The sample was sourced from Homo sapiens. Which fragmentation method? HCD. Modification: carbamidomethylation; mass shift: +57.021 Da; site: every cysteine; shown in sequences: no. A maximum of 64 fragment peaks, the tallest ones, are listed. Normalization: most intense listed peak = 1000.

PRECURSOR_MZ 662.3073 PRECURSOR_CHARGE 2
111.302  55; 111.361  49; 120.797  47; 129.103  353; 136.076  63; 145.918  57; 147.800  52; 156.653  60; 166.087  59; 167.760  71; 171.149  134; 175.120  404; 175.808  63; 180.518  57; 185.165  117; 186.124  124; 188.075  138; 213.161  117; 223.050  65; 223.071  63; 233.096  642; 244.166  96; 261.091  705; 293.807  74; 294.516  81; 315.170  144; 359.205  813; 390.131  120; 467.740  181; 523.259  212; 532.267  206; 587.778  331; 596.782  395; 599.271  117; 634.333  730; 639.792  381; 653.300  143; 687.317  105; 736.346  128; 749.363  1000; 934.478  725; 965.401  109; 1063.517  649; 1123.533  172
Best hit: MEEGKDFQPSR
How sure: 0.99
Modifications: none
Calculated monoisotopic mass: 1322.5925 Da
Share of listed intensity explained: 73%
Source protein: Coatomer subunit beta' (COPB2, P35606)
Protein positions: 836-846
Protein's organism: Homo sapiens
Observed mass: 1322.600 Da
Order taken from the database: G4-K5, F7-Q8, P9-S10
Assignments:
y1: 175.12
internal-GK: 186.12
a2: 233.10
b2: 261.09
internal-EGK: 315.17
y3: 359.21
b3: 390.13
y8²⁺: 467.74
y9-H2O²⁺: 523.26
y9²⁺: 532.27
y10-H2O²⁺: 587.78
y10²⁺: 596.78
y5: 634.33
p-H2O²⁺: 653.30
y6: 749.36
y8: 934.48
b8: 965.40
y9: 1063.52